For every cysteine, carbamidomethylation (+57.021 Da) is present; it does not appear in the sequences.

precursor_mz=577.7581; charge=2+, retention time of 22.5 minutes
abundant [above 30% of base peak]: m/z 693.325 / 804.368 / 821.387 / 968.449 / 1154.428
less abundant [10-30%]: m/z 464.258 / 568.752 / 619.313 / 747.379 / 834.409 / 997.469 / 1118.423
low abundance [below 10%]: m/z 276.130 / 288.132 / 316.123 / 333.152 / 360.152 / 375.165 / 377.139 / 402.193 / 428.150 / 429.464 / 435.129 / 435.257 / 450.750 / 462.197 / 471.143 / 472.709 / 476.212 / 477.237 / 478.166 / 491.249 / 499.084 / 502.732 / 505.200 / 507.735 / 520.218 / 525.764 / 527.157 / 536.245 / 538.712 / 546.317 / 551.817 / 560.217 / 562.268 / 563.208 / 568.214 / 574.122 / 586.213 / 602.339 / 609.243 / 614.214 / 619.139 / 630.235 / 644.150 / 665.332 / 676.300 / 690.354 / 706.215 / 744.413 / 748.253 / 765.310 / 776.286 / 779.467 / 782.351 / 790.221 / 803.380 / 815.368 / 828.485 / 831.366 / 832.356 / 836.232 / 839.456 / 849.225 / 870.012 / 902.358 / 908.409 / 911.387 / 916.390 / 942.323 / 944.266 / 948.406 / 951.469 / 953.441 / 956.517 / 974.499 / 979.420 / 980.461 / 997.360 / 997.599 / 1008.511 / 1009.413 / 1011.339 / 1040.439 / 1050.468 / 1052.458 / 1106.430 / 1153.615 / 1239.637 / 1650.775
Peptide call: DAFQNDFAAR
P(correct): 90%
Lower-ranked matches: none
Mods: none | Molecular formula: C50H71N15O17 | Intensity explained: 45% | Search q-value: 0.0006 | Protein's organism: Periconia digitata
Ion assignments:
276.130: FQ internal
316.123: b3-H2O
402.193: y7-H2O²⁺
462.197: b4
464.258: y4
476.212: y8-NH3²⁺
505.200: FQND internal
568.752: precursor-H2O²⁺
676.300: y6-NH3
693.325: y6
803.380: y7-H2O
804.368: y7-NH3
821.387: y7
968.449: y8
Probable co-eluting peptide: GVYSGAMDVVR, charge 2, m/z 577.28; its peaks: y6 690.354, y7 747.379, y8 834.409, y9 997.469

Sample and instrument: The sample material stems from Periconia digitata. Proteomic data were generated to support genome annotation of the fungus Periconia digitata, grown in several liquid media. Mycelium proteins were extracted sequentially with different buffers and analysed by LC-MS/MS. Sample details: strain: Y3 (CNCM I-4278); material: mycelium. Digestion enzyme: trypsin. The instrument used was timsTOF Pro.